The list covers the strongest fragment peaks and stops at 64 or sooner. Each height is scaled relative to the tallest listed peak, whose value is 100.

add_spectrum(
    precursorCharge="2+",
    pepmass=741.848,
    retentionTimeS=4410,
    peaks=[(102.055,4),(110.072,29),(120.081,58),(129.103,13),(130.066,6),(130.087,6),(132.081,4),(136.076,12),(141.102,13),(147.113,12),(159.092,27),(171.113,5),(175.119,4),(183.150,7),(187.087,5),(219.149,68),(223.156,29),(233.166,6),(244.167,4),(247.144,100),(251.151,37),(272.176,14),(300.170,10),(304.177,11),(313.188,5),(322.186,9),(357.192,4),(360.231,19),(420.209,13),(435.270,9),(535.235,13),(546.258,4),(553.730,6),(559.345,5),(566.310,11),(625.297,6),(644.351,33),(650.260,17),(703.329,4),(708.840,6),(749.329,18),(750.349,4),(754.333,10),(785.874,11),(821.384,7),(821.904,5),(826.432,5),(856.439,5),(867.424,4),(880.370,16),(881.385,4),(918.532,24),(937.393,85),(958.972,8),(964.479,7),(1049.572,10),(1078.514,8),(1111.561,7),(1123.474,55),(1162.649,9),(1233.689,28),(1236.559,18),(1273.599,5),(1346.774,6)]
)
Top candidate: VFLWGMVDDDSAK
Confidence: almost certain
Could also be: nothing close
Modified residues: none
Formula: C67H99N15O21S
Calculated monoisotopic mass: 1481.6861 Da
Intensity explained: 57%
Bond coverage: 9 of 12
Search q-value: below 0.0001
Order not shown by the fragments: V1-F2, D10-A12
Explained peaks: y1 at 147.113, y4 at 420.209, y5 at 535.235, y6 at 650.260, y7 at 749.329, y8 at 880.370, y9 at 937.393, y10 at 1123.474, y11 at 1236.559, b2 at 247.144, b3 at 360.231, y1-H2O at 129.103, y1-NH3 at 130.087, y10-NH3++ at 553.730, a2 at 219.149, internal LW-CO at 272.176, internal LW at 300.170, internal LWG at 357.192, imm. F at 120.081, imm. W at 159.092
Probable second peptide in the scan: HLALMPYVADLLK (2+), giving b2 at 251.151, b3 at 322.186, b4 at 435.270, y5 at 559.345, b5 at 566.310, b7 at 826.432, y8 at 918.532, y9 at 1049.572, b10 at 1111.561, y10 at 1162.649, y11 at 1233.689, y12 at 1346.774

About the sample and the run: The biological material was derived from Maribacter sp. MAR_2009_72. Recorded for this sample: strain: MAR_2009_72 (DSM 29384); material: cells; medium: HaHa_100V with 0.3 g/L casamino acids; treatment: galactose; dose: 2 g/L; time: harvest at OD600 0.25. The proteins had been digested by trypsin. Spectra were recorded on Q Exactive HF using HCD fragmentation.